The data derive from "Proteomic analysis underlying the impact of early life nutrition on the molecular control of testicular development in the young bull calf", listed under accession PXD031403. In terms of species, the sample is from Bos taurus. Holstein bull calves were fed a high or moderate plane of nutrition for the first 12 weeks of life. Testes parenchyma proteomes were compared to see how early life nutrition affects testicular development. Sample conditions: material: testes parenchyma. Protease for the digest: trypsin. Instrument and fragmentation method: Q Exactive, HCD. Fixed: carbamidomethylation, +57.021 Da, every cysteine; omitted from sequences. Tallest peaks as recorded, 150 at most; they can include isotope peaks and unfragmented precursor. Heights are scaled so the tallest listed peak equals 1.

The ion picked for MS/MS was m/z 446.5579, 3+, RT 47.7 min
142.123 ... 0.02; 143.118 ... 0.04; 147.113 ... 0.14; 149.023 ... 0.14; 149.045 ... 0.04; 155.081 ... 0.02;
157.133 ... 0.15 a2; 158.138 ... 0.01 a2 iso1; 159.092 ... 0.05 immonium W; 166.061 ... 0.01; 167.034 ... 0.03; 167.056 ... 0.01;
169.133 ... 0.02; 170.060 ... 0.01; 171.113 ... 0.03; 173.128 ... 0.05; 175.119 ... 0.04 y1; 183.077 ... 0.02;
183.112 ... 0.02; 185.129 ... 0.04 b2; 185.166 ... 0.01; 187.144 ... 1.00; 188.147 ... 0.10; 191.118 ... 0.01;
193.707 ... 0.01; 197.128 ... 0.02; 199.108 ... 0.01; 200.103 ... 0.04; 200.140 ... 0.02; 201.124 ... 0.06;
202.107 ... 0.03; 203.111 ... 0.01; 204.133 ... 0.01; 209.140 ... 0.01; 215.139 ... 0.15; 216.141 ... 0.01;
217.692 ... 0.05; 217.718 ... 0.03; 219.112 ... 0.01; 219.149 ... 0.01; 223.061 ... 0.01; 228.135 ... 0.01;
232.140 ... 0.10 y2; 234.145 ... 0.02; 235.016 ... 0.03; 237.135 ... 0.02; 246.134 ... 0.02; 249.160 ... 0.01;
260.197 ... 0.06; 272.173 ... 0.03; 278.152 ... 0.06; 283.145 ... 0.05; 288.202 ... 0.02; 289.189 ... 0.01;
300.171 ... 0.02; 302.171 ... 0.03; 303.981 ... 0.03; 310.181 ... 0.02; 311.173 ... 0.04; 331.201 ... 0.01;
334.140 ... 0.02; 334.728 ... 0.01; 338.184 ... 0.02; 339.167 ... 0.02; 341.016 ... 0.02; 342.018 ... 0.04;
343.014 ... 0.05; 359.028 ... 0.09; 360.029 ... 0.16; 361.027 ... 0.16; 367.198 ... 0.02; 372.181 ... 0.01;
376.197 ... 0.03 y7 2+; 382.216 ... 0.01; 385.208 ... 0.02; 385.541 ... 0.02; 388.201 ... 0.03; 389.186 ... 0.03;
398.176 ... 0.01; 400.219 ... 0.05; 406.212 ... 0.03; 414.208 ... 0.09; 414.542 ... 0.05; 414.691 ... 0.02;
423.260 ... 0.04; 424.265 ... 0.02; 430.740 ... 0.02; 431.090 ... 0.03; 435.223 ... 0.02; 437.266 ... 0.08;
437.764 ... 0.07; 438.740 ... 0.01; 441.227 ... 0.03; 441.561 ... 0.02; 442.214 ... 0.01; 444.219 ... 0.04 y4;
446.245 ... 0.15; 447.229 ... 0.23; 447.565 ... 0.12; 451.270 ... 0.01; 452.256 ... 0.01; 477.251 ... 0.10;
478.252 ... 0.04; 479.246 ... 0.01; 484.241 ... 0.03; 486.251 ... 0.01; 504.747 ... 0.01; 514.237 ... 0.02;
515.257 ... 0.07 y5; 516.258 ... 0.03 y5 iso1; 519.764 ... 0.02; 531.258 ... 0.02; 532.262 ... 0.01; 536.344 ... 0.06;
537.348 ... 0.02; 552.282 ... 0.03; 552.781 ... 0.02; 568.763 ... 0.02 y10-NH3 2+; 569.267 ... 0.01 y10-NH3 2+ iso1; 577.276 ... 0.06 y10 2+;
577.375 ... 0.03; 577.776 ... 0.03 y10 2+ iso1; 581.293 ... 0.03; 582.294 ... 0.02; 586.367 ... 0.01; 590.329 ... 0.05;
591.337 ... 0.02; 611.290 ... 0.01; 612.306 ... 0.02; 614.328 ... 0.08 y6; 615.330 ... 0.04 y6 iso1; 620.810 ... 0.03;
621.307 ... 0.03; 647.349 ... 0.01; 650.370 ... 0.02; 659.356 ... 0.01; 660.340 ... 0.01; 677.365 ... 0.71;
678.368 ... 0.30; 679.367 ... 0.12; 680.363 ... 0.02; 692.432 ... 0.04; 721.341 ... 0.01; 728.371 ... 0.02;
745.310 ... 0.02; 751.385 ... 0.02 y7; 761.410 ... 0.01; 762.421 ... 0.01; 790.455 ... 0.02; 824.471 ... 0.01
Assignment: ALWSEHVAPDGR
Probability correct: 90%
Competing matches: n/a
Modifications: none | Precursor error: -0.4 ppm | Explained intensity: 11% | Neutral mass: 1336.652 Da | Residues whose order the peaks leave open: A1-L2, W3-E5, P9-D10